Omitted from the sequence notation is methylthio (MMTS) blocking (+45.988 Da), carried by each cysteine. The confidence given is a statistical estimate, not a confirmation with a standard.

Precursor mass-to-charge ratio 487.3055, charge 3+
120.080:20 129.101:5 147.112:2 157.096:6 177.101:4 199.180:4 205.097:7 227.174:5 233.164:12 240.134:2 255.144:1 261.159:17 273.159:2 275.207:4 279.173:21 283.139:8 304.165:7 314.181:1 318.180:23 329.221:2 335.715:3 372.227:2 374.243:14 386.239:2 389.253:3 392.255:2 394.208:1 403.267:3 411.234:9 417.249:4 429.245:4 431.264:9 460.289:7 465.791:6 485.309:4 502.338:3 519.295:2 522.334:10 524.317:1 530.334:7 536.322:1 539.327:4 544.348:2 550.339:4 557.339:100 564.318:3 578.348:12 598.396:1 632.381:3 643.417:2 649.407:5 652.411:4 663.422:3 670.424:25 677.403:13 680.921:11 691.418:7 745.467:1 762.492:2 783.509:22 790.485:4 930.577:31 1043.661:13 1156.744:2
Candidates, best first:
1) VGFLLFLLPGQKK (prob. 0.99)
Modified residues: none | Molecular formula: C73H118N16O15 | Error: -1.1 ppm | Backbone bonds with an ion: 12 of 12 | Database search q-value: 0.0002 | Order not fixed by the main ion series: none
Peaks accounted for: Imm-F = 120.08, a2 = 129.10, y1 = 147.11, b2 = 157.10, int GF-28 = 177.10, int LL-28 = 199.18, int GF = 205.10, int LL = 227.17, int FL-28 = 233.16, int FL = 261.16, y2 = 275.21, y5(2+) = 279.17, int PGQ = 283.14, b3 = 304.17, int GQK = 314.18, int GFL = 318.18, y6(2+) = 335.72, int FLL = 374.24, y3-17 = 386.24, a4 = 389.25, y7(2+) = 392.26, y3 = 403.27, int PGQK = 411.23, b4 = 417.25, int GFLL = 431.26, y4 = 460.29, y8(2+) = 465.79, a5 = 502.34, y9(2+) = 522.33, b5 = 530.33, y5 = 557.34, a6 = 649.41, y11(2+) = 652.41, y6 = 670.42, b6 = 677.40, y12(2+) = 680.92, a7 = 762.49, y7 = 783.51, b7 = 790.49, y8 = 930.58, y9 = 1043.66, y10 = 1156.74

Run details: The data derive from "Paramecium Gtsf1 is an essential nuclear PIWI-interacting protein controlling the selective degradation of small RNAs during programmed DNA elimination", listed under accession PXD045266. Sampled organism(s): Paramecium triaurelia. The peptides result from digestion with trypsin. Acquisition was done on LTQ Orbitrap Elite.